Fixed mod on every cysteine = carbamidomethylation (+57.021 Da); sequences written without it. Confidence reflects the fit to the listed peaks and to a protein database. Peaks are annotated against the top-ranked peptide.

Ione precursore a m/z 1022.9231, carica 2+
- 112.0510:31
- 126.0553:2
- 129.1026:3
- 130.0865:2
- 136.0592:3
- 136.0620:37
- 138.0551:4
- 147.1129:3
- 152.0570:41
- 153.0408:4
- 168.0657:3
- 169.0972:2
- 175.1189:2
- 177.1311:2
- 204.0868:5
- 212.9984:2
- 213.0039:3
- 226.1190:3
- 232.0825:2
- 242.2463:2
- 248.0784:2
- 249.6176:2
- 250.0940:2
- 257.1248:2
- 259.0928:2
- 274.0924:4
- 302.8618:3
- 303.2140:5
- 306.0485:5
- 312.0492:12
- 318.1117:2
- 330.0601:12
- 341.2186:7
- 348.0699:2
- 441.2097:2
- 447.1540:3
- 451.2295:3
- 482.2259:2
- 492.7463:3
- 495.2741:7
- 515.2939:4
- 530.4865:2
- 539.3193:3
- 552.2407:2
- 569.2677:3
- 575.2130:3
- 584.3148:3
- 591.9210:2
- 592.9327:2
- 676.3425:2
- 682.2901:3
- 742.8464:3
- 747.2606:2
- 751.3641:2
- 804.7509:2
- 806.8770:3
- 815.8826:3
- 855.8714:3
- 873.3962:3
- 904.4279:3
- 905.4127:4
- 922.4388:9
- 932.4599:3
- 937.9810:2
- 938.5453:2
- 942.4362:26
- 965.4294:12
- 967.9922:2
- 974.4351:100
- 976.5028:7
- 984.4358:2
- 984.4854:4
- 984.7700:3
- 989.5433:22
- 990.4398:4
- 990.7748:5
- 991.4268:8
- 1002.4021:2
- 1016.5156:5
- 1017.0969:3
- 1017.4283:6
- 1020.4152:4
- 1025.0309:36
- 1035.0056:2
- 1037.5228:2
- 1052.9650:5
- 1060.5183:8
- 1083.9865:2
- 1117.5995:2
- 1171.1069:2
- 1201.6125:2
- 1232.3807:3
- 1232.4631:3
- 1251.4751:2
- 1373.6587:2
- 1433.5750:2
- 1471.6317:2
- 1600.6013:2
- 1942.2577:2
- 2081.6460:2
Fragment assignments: y2 at 303.21, y4 at 515.29, y5 at 682.29, y1 at 147.11, y1-H2O at 129.10, b11-H2O at 1232.46, b4 at 447.15, b5 at 575.21, y5-H3PO4 at 584.31, y1-NH3 at 130.09, y8-H3PO4 at 938.55, b7 at 747.26, b3 at 318.11
Sequence: MADEQGDM[+15.9949]DLQIS[+79.9663]PDRK
How sure: good
Modified residues: oxidation on M8 and phosphorylation on S13
Chemical formula: C78H130N23O35PS2
Matched intensity: 6%
Bond coverage: 8 of 16
Species: Homo sapiens
Order not fixed by the main ion series: M1-D3, G6-D7, M8-I12, P14-D15

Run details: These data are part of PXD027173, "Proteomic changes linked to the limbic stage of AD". The sample under study is from Homo sapiens. Enzymatic digestion was performed using trypsin. Instrument and fragmentation method: Q Exactive HF, HCD.